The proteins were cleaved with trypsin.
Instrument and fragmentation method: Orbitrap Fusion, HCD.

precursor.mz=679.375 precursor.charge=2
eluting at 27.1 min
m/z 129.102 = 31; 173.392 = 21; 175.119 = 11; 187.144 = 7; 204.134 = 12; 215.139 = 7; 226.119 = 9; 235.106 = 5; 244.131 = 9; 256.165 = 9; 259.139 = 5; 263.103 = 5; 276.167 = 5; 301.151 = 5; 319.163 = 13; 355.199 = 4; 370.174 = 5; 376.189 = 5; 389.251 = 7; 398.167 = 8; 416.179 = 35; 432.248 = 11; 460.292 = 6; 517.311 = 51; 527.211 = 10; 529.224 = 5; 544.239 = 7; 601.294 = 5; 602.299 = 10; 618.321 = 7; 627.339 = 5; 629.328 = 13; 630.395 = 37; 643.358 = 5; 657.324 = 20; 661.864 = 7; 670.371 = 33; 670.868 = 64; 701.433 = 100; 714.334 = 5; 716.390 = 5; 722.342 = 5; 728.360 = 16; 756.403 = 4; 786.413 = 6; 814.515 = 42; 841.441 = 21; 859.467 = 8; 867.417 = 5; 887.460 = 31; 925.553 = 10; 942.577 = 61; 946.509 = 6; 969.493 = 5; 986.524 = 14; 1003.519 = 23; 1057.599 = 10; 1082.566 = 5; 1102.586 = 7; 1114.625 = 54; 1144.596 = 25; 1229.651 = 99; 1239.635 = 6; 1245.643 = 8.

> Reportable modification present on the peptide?
No.

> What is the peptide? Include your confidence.
KDGDQIAIGALTR
Posterior probability: 0.99

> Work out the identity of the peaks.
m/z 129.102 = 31 [?]; 173.392 = 21 [?]; 175.119 = 11 [y1]; 187.144 = 7 [int. LT-CO]; 204.134 = 12 [?]; 215.139 = 7 [int. LT]; 226.119 = 9 [b2-H2O]; 235.106 = 5 [?]; 244.131 = 9 [b2]; 256.165 = 9 [?]; 259.139 = 5 [y2-NH3]; 263.103 = 5 [?]; 276.167 = 5 [y2]; 301.151 = 5 [b3]; 319.163 = 13 [?]; 355.199 = 4 [?]; 370.174 = 5 [?]; 376.189 = 5 [?]; 389.251 = 7 [y3]; 398.167 = 8 [b4-H2O]; 416.179 = 35 [b4]; 432.248 = 11 [?]; 460.292 = 6 [y4]; 517.311 = 51 [y5]; 527.211 = 10 [b5-NH3]; 529.224 = 5 [?]; 544.239 = 7 [b5]; 601.294 = 5 [?]; 602.299 = 10 [?]; 618.321 = 7 [?]; 627.339 = 5 [?]; 629.328 = 13 [a6]; 630.395 = 37 [y6]; 643.358 = 5 [?]; 657.324 = 20 [b6]; 661.864 = 7 [?]; 670.371 = 33 [parent-H2O 2+]; 670.868 = 64 [parent-NH3 2+]; 701.433 = 100 [y7]; 714.334 = 5 [?]; 716.390 = 5 [?]; 722.342 = 5 [?]; 728.360 = 16 [b7]; 756.403 = 4 [?]; 786.413 = 6 [?]; 814.515 = 42 [y8]; 841.441 = 21 [b8]; 859.467 = 8 [?]; 867.417 = 5 [?]; 887.460 = 31 [?]; 925.553 = 10 [y9-NH3]; 942.577 = 61 [y9]; 946.509 = 6 [?]; 969.493 = 5 [b10]; 986.524 = 14 [?]; 1003.519 = 23 [?]; 1057.599 = 10 [y10]; 1082.566 = 5 [?]; 1102.586 = 7 [?]; 1114.625 = 54 [y11]; 1144.596 = 25 [?]; 1229.651 = 99 [y12]; 1239.635 = 6 [?]; 1245.643 = 8 [?].